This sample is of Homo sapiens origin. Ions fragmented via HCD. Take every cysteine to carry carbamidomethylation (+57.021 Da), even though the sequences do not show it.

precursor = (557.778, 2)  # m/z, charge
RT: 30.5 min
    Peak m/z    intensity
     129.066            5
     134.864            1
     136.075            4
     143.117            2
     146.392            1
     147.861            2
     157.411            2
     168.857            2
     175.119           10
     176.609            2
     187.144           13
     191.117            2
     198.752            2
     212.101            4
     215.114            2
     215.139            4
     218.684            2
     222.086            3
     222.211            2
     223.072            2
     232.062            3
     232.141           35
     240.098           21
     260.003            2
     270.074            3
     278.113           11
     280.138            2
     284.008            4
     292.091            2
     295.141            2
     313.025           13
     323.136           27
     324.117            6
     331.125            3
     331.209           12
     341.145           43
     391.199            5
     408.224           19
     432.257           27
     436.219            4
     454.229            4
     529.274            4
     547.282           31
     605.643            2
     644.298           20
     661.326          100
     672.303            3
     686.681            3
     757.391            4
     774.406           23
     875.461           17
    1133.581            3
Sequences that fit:
1. (-17.03)-QQTLNDTVGR: 0.99
Mods: cyclisation to pyroglutamate on the N-terminus | Explained intensity: 79% | Backbone bonds with an ion: 8 of 9 | Source protein: Hypoxia-inducible factor 1-alpha inhibitor (HIF1AN, Q9NWT6) | Protein positions: 147-156 | Organism: Homo sapiens | Order not fixed by the main ion series: Q1-Q2
Marked peaks: 175.119: y1, 187.144: TL-CO internal, 212.101: a2, 215.114: y2-NH3, 215.139: TL internal, 222.086: b2-H2O, 223.072: b2-NH3, 232.141: y2, 240.098: b2, 323.136: b3-H2O, 324.117: b3-NH3, 331.125: NDT internal, 331.209: y3, 341.145: b3, 432.257: y4, 436.219: b4-H2O, 454.229: b4, 529.274: y5-H2O, 547.282: y5, 644.298: y6-NH3, 661.326: y6, 774.406: y7, 875.461: y8